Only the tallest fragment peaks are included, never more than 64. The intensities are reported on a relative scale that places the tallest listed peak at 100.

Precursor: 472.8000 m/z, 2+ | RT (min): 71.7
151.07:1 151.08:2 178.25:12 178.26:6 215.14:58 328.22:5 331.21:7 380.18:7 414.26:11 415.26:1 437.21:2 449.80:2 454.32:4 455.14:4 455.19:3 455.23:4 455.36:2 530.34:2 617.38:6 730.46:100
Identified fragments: y2 = 215.14, y3 = 328.22, y4 = 415.26, b4 = 530.34, b5 = 617.38, b6 = 730.46, b7(2+) = 414.26
Proposed peptide: RLFLSLPV [0.65]; or FLRLSLPV [0.30]
Observed mass: 943.585 Da

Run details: The sample is from Homo sapiens. Sample conditions: material: brain tumor tissue; clinical group: medulloblastoma; extract: HLA class I immunoprecipitation (W6/32). The analysis was done without digesting the sample with a protease. Recorded with CID fragmentation (instrument: Orbitrap Fusion Lumos).